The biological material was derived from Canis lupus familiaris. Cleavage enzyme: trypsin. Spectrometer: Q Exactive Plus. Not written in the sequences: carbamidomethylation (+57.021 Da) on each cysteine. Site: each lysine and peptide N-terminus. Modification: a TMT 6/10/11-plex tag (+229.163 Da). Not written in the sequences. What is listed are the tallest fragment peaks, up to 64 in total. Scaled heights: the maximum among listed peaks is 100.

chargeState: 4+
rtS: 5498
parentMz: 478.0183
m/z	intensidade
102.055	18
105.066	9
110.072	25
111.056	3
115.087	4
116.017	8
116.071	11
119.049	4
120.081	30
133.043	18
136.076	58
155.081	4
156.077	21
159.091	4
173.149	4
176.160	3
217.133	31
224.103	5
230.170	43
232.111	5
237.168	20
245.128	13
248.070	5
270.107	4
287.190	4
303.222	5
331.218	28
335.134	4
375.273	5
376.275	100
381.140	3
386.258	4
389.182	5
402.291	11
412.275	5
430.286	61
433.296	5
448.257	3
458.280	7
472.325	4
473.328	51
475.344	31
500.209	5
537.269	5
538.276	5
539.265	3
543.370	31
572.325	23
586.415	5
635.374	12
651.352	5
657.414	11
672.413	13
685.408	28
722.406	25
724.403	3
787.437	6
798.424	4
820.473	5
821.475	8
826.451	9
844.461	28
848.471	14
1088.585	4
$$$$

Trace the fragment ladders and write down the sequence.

The precursor ion at m/z 478.0183 carries charge 4+, so its neutral mass is 1908.044 Da.

From a start of water plus a proton (19.018), the y ions read from the C-terminal end:
y1 376.275: +357.257 = K(+229.16)
y2 475.344: +99.069 = V
y3 635.374: +160.030 = C(+57.02)
y4 722.406: +87.032 = S
y5 821.475: +99.069 = V
From the last y ion up to MH+: 1087.58 = a stretch of undetermined residues

Here is the b series, read from the N-terminus and starting from a proton (1.007):
b1 331.218: +330.211 = T with the terminal +229.16
b2 430.286: +99.068 = V
b3 543.370: +113.084 = L/I
b4 672.413: +129.043 = E
b5 787.437: +115.024 = a gap consistent with D
b6 844.461: +57.024 = G
b8 1088.585: +244.124 = a gap, perhaps F + P, or L/I + M

That gives TVLE[gap 115.024]G[gap 244.124]VSCVK; these steps do not settle the rest. Read L as L or I.

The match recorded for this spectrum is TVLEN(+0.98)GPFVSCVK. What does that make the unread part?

- N(+0.98): calculated 115.027, observed 115.024
- PF: calculated 244.121, observed 244.124
The peptide's calculated mass is 1908.043 Da.

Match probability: 99%
Fragment annotation: y1 = 376.275, b2 = 430.286, whole tag = 230.170, b3 = 543.370, y2 = 475.344, int. PF-CO = 217.133, immonium F = 120.081, b6 = 844.461, b1 = 331.218, y4 = 722.406, immonium E = 102.055, immonium C(cam) = 133.043, b4 = 672.413, int. PF = 245.128, y3 = 635.374, a2 = 402.291, b6-H2O = 826.451, y5 = 821.475, b5 = 787.437, b2-H2O = 412.275, int. SC = 248.070, a1 = 303.222, b8 = 1088.585, int. GP = 155.081, int. N(+0.98)GP = 270.107